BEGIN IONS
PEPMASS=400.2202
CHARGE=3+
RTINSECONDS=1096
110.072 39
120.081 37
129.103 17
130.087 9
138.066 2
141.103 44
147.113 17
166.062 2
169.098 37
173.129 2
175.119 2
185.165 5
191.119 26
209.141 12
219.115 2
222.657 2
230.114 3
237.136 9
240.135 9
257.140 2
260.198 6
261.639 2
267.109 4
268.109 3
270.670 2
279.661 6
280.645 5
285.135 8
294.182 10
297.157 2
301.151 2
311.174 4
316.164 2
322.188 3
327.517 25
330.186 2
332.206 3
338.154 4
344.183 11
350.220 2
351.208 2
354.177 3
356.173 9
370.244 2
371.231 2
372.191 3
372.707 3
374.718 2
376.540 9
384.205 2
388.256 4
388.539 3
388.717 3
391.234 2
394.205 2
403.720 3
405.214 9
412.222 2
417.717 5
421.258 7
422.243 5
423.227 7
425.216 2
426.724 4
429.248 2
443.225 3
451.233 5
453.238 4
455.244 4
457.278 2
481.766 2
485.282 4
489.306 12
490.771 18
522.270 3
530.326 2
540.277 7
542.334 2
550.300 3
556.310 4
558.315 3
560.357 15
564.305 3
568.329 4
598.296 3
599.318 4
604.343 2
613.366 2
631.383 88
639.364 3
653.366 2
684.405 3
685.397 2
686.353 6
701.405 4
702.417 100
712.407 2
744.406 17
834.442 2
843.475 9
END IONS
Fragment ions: 147.11 y1, 294.18 y2, 423.23 y3, 280.65 y4++, 316.16 y5++, 744.41 y6, 372.71 y6++, 843.48 y7, 422.24 y7++, 490.77 y8++, 327.52 y8+++, 564.31 y9++, 376.54 y9+++, 219.12 b2, 356.17 b3, 455.24 b4, 568.33 b5, 639.36 b6, 388.72 b7++, 453.24 b8++, 129.10 y1-H2O, 130.09 y1-NH3, 405.21 y3-H2O, 481.77 y8-H2O++, 191.12 a2, 322.19 internal LAH, 350.22 internal HVL, 384.21 internal FHV, 421.26 internal HVLA, 451.23 internal LAHE, 110.07 imm(H), 120.08 imm(F)
Rank 1: AFHVLAHEFK
Estimated confidence: 0.99
Mods: none
Molecular formula: C58H83N15O13
Theoretical neutral mass: 1197.6295 Da
Error: +7.7 ppm
Bonds covered: 9 of 9
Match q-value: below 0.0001
Protein: PilZ domain-containing protein (DVU_0240, Q72FH3)
Location: 46-55
Taxon: Nitratidesulfovibrio vulgaris
Neutral mass: 1197.639 Da

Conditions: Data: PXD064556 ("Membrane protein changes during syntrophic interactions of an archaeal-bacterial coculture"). Species in the dataset: Nitratidesulfovibrio vulgaris str. Hildenborough and Methanococcus maripaludis S2. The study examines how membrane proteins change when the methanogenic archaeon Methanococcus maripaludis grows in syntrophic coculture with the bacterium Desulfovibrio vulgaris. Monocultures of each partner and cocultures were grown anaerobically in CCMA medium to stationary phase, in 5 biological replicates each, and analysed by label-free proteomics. Sample details: material: whole cells; medium: CCMA medium, anaerobic, 37 °C; time: stationary phase. Enzyme used for proteolysis: trypsin. Measured on Orbitrap Exploris 480 (HCD).